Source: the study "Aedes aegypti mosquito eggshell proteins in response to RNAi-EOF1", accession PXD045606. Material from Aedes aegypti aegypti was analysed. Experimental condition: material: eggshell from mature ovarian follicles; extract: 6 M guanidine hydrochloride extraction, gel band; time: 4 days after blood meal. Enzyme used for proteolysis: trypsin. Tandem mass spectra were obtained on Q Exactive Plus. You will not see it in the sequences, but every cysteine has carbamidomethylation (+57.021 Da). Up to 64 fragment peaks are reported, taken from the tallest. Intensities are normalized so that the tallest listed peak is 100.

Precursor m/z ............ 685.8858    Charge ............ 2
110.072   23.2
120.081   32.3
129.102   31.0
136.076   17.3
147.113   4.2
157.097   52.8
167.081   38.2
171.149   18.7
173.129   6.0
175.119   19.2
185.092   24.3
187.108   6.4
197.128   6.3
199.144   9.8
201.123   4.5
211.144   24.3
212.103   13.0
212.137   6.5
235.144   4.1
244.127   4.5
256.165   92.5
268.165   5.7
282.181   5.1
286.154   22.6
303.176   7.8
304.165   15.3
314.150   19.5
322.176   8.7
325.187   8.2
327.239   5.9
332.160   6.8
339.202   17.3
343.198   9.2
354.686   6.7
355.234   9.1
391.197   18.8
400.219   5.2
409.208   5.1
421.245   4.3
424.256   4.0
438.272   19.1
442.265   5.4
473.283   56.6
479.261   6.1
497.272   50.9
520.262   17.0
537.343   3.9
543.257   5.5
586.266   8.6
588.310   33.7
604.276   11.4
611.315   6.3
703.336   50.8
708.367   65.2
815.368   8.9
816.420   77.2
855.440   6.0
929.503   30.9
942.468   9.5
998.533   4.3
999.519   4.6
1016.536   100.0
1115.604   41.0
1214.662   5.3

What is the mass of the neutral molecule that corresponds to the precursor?
Multiplying (m/z − 1.00728) by 2 gives a neutral mass of 1369.757 Da.

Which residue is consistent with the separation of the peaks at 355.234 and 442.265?
Here the gap is 87.031, a match for serine (S) with its residue mass of 87.032.

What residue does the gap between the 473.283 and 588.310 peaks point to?
The residue matching the gap of 115.027 is aspartate (D), residue mass 115.027.

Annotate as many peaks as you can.
175.119 is y1 | 303.176 is y2 | 473.283 is y4 | 588.310 is y5 | 703.336 is y6 | 816.420 is y7 | 929.503 is y8 | 1016.536 is y9 | 1115.604 is y10 | 1214.662 is y11 | 157.097 is b2 | 256.165 is b3 | 355.234 is b4 | 442.265 is b5 | 286.154 is y2-NH3 | 998.533 is y9-H2O | 999.519 is y9-NH3 | 424.256 is b5-H2O | 537.343 is b6-H2O | 129.102 is a2 | 327.239 is a4 | 171.149 is internal VV-CO | 173.129 is internal SI-CO | 187.108 is internal VS | 199.144 is internal VV | 201.123 is internal SI

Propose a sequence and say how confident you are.
1. GVVVSILDDGIQR [0.99]